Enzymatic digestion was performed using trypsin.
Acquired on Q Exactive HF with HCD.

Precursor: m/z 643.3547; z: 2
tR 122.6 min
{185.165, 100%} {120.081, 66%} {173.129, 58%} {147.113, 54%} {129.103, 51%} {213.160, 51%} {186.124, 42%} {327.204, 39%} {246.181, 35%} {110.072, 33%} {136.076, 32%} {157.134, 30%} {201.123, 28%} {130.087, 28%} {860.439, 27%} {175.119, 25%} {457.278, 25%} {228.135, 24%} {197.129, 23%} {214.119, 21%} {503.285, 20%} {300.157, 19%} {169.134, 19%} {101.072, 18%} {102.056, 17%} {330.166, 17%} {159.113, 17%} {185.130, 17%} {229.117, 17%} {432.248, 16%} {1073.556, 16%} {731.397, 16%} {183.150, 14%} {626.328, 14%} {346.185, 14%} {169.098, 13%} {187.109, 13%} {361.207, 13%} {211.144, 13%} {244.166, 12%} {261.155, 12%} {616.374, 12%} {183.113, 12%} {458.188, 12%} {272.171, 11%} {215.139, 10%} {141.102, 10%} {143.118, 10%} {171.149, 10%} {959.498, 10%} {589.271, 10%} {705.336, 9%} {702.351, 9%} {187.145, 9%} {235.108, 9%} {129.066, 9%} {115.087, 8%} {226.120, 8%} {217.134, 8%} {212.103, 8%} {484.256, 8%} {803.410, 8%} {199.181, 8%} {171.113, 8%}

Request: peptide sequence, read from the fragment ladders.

Precursor record: m/z 643.3547 | charge 2+ | neutral mass 1284.695 Da.

The y-ion series, read from the C-terminus, with a start of 19.018 (water plus a proton):
y1 147.113: +128.095 = K
y2 246.181: +99.068 = V
y3 361.207: +115.026 = D
y4 432.248: +71.041 = A
y5 503.285: +71.037 = A
y6 616.374: +113.089 = L/I
y7 731.397: +115.023 = D
y8 860.439: +129.042 = E
y9 959.498: +99.059 = V
y10 1073.556: +114.058 = N
Beyond the last y ion, up to the whole peptide (MH+): 212.15 = tentatively L/I + V, order unknown

b ions, from the N-terminus, starting at a proton (1.007):
b2 213.160: +212.153 = tentatively L/I + V, order unknown
b3 327.204: +114.044 = N

Result: [gap 212.153]NVEDLAADVK, incomplete where a mass is shown. Any L could be I.

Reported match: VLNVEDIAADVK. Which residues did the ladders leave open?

212.153: VL, 212.152 by calculation
Peptide mass: 1284.693 Da (calculated).

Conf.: 99%
Annotation: 147.113 -> y1+ | 246.181 -> y2+ | 361.207 -> y3+ | 432.248 -> y4+ | 503.285 -> y5+ | 616.374 -> y6+ | 731.397 -> y7+ | 860.439 -> y8+ | 959.498 -> y9+ | 1073.556 -> y10+ | 213.160 -> b2+ | 327.204 -> b3+ | 129.103 -> y1-H2O+ | 130.087 -> y1-NH3+ | 185.165 -> a2+ | 300.157 -> internal-DIA | 458.188 -> internal-NVED | 102.056 -> imm(E)